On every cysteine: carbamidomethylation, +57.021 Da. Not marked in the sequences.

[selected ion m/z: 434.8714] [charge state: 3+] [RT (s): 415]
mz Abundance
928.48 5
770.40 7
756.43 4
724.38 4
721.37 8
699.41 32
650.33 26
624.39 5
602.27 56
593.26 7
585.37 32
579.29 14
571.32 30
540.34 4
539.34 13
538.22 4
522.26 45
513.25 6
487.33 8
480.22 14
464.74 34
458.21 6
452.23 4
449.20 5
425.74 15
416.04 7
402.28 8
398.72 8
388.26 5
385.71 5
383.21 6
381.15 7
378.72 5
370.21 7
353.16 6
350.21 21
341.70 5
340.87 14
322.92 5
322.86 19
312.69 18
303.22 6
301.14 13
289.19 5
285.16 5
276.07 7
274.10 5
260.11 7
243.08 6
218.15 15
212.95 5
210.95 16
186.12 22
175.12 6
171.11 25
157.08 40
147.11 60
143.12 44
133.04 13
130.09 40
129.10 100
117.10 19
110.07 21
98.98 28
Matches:
  VCDGTACHVRK, probability 0.99
Modified residues: only the fixed ones
Chemical formula: C51H87N19O17S2
Calculated mass: 1301.5969 Da
Mass error: -3.5 ppm
Precursor neutral mass: 1301.592 Da
Peaks accounted for: 147.11 -> y_1 | 303.22 -> y_2 | 402.28 -> y_3 | 539.34 -> y_4 | 770.40 -> y_6 | 385.71 -> y_6^2+ | 928.48 -> y_8 | 464.74 -> y_8^2+ | 522.26 -> y_9^2+ | 602.27 -> y_10^2+ | 260.11 -> b_2 | 129.10 -> y_1-H2O | 130.09 -> y_1-NH3 | 513.25 -> y_9-H2O^2+ | 593.26 -> y_10-H2O^2+ | 274.10 -> int DGT | 110.07 -> imm(H) | 133.04 -> imm(C(cam))

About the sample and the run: Protease used: trypsin.